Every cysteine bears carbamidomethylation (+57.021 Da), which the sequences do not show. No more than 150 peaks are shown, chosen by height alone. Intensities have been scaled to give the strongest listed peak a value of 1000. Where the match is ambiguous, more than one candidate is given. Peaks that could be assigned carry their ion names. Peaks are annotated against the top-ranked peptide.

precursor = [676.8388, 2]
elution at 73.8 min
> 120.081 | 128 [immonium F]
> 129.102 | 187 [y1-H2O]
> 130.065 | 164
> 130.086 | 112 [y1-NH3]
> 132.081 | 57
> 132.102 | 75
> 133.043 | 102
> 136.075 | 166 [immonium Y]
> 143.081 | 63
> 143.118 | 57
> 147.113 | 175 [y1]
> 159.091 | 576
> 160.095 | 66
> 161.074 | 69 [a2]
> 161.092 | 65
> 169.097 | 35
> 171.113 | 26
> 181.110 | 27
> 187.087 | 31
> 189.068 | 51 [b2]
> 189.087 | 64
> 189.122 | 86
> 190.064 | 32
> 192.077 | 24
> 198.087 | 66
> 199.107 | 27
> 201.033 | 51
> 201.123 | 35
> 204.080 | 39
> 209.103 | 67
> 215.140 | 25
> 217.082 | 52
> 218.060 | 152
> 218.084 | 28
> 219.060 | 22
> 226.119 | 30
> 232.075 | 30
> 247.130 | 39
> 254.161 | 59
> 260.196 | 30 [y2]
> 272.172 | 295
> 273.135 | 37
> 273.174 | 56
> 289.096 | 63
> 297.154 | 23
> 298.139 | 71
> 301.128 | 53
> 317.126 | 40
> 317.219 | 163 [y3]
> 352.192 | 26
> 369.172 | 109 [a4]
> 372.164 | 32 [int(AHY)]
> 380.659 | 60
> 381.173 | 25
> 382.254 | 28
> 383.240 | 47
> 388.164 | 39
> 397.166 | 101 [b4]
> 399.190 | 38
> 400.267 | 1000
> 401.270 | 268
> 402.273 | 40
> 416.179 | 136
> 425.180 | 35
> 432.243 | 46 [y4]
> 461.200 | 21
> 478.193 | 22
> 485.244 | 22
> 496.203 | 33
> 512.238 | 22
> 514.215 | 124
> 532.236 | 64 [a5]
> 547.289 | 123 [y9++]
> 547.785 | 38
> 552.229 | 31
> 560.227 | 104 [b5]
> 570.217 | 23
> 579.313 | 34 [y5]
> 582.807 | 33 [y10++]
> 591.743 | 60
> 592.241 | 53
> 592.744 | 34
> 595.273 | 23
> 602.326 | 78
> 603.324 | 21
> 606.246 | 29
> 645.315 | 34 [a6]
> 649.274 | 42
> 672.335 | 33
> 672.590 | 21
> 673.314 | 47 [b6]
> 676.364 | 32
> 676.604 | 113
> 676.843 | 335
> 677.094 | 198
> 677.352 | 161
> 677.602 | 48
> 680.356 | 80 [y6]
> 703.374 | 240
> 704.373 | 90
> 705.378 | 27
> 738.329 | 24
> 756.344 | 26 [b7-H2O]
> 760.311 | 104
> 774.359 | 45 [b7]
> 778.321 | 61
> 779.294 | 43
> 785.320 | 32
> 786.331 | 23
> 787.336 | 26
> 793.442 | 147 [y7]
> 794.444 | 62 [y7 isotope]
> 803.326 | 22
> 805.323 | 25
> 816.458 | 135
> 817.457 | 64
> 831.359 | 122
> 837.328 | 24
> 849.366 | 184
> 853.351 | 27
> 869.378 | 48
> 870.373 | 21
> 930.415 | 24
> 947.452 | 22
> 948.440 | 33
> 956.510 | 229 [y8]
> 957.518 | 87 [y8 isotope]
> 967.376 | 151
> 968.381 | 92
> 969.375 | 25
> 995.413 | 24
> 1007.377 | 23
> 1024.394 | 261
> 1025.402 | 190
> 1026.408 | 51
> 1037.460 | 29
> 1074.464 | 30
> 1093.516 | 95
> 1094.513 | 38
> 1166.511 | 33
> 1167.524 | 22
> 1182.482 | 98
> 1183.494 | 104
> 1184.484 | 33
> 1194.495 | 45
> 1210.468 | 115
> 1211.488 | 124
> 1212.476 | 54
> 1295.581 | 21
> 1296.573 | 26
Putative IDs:
* GMAHYLTFDGLK	99%
Modified residues: none
Molecular formula: C62H93N15O17S
Monoisotopic mass: 1351.6595 Da
Precursor error: +2.7 ppm
Explained intensity: 21%
Cleavages seen: 10 of 11
Protein match: von Willebrand factor (VWF, P04275)
Location: 871-882
Protein's organism: Homo sapiens
Precursor neutral mass: 1351.663 Da
Peptide ends: one end was not made by the enzyme

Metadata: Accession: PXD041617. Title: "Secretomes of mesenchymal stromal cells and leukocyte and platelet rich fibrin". Sample: Homo sapiens. Recorded for this sample: material: L-PRF conditioned medium; extract: conditioned medium, 3 kDa ultrafiltration. The sample was digested using trypsin. MS/MS on LTQ Orbitrap Elite, fragmentation by HCD.